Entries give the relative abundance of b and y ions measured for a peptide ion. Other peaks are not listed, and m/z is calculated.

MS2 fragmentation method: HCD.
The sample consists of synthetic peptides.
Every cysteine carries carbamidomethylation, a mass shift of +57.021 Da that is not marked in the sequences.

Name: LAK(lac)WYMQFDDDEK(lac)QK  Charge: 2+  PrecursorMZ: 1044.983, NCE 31
147.113 29 y1+
185.128 9 b2+
275.171 10 y2+
385.245 100 b3+
475.209 2 y7++
475.287 13 y3+
571.324 33 b4+
604.330 7 y4+
612.773 3 y9++
719.357 16 y5+
734.387 12 b5+
834.384 19 y6+
852.864 4 y12++
865.428 7 b6+
949.411 23 y7+
952.922 1 y13++
971.930 3 b14++
993.486 5 b7+
1096.479 26 y8+
1224.538 22 y9+
1355.578 27 y10+
1518.642 20 y11+
1704.721 10 y12+

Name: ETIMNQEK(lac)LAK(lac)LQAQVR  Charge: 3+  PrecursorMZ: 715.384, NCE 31
175.119 46 y1+
231.098 29 b2+
274.187 18 y2+
301.174 4 y5++
344.182 36 b3+
357.716 3 y6++
402.246 20 y3+
457.775 8 y7++
473.283 62 y4+
475.222 6 b4+
493.293 4 y8++
523.745 4 b8++
549.835 3 y9++
580.287 4 b9++
589.265 2 b5+
601.342 99 y5+
615.805 2 b10++
649.893 1 y10++
714.414 100 y11++
714.426 100 y6+
717.324 5 b6+
835.465 1 y13++
846.366 8 b7+
914.542 58 y7+
957.527 1 y15++
985.517 2 b16++
985.579 58 y8+
1046.482 12 b8+
1098.663 18 y9+
1159.566 3 b9+
1230.604 7 b10+
1298.779 6 y10+
1430.720 1 b11+
1555.880 1 y12+

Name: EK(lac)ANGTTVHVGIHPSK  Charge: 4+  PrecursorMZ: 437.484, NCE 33
147.113 66 y1+
166.102 10 y3++
234.145 30 y2+
234.632 6 y4++
292.168 8 y8+++
319.685 5 y6++
325.191 2 y9+++
330.166 14 b2+
331.198 100 y3+
369.219 5 y7++
392.556 2 y11+++
401.203 5 b3+
437.748 47 y8++
468.257 16 y4+
487.283 9 y9++
537.806 17 y10++
572.267 2 b5+
588.330 5 y11++
616.841 12 y12++
638.362 48 y6+
673.862 6 y13++
737.430 37 y7+
874.489 31 y8+
973.558 4 y9+
1074.605 3 y10+

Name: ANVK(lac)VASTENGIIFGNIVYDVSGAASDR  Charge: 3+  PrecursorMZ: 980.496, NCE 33
175.119 36 y1+
186.087 22 b2+
285.156 31 b3+
290.146 5 y2+
377.178 11 y3+
448.215 15 y4+
485.272 25 b4+
519.252 8 y5+
572.286 8 b11++
576.274 26 y6+
584.340 24 b5+
655.377 15 b6+
663.306 43 y7+
742.409 3 b7+
762.374 47 y8+
877.401 38 y9+
972.500 6 b9+
1040.464 84 y10+
1086.543 2 b10+
1089.557 2 b20++
1139.533 100 y11+
1143.564 23 b11+
1252.617 11 y12+
1256.648 7 b12+
1366.660 11 y13+
1369.732 3 b13+
1423.681 31 y14+
1570.750 22 y15+
1683.834 12 y16+

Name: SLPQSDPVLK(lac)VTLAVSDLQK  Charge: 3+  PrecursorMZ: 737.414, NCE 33
147.113 89 y1+
201.123 100 b2+
275.171 29 y2+
298.176 34 b3+
513.267 21 b5+
590.314 27 y5+
689.383 34 y6+
760.420 95 y7+
873.504 38 y8+
974.552 53 y9+
1073.620 28 y10+

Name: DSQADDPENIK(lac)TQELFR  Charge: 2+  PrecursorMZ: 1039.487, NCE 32
175.119 38 y1+
203.066 8 b2+
322.187 27 y2+
331.125 19 b3+
402.162 44 b4+
435.271 52 y3+
517.189 13 b5+
564.314 24 y4+
632.216 25 b6+
675.357 5 y10++
692.373 13 y5+
723.883 23 y11++
793.420 56 y6+
858.311 9 b8+
878.897 3 b15++
993.536 98 y7+
1085.438 8 b10+
1106.620 33 y8+
1220.663 35 y9+
1349.706 9 y10+
1446.759 100 y11+
1561.786 1 y12+
1676.813 15 y13+